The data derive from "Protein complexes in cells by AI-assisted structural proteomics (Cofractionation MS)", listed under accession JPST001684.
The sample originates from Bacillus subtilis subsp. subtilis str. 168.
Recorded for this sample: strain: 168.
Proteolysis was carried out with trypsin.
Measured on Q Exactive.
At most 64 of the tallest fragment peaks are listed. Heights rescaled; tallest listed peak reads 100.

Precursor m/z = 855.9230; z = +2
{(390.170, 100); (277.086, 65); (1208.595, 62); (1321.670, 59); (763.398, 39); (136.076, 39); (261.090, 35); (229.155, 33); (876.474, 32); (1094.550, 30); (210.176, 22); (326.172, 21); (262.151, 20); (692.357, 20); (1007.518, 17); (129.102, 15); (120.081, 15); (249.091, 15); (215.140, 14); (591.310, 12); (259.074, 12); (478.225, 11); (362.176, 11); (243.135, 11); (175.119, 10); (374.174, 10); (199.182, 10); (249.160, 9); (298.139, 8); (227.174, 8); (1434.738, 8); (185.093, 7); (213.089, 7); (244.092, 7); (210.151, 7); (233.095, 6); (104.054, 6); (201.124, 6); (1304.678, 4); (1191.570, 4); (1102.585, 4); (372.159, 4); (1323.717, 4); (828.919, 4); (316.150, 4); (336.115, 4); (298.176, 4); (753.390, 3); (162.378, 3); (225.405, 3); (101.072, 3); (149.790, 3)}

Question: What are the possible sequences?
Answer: M(+15.99)EILNSMLATLSESR (very strong, 99%)

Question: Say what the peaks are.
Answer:
175.12 → y1 +R
262.15 → y2 +S
478.23 → y4 +SE
591.31 → y5 +L
692.36 → y6 +T
763.40 → y7 +A
876.47 → y8 +L
1007.52 → y9 +M
1094.55 → y10 +S
1208.60 → y11 +N
1321.67 → y12 +L
277.09 → b2 +M(+15.99)E
390.17 → b3 +I
1191.57 → y11-NH3
213.09 → b2-CH4SO
259.07 → b2-H2O
326.17 → b3-CH4SO
372.16 → b3-H2O
249.09 → a2
362.18 → a3
199.18 → int IL-CO
201.12 → int LS
215.14 → int TL
227.17 → int IL
243.14 → int EI
104.05 → M immonium

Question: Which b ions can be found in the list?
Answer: b2 and b3.